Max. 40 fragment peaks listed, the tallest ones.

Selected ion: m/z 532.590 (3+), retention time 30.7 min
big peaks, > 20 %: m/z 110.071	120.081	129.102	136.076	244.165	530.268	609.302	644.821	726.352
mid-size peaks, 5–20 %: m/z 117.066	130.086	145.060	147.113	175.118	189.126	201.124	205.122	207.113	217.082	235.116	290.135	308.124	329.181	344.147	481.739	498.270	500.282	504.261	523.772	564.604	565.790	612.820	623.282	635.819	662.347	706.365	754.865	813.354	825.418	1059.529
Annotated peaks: y1 147.113; y2 244.165; y6 726.352; y7 825.418; y8(2+) 481.739; y9 1059.529; y9(2+) 530.268; y10(2+) 565.790; y11(2+) 609.302; y12(2+) 644.821; y14(2+) 754.865; b2 145.060; b3 308.124; y1-18 129.102; y1-17 130.086; y6-64 662.347; y9-64(2+) 498.270; y12-64(2+) 612.820; y12-18(2+) 635.819; a2 117.066; VT internal 201.124; PH internal 235.116; imm(H) 110.071; imm(F) 120.081; imm(Y) 136.076
Best match: SGYASAPHVTM(+15.99)FSPK 99%
Theoretical neutral mass: 1594.7450 Da
Share of listed intensity explained: 79%
Bond coverage: 11 of 14
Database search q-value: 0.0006
Precursor neutral mass: 1594.748 Da
Peptide ends: one end was not made by the enzyme

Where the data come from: Sample conditions: run type: standard; material: synthetic tryptic peptide pool. Data were collected with HCD fragmentation on Orbitrap Fusion ETD. Sample: chemically synthesised peptides.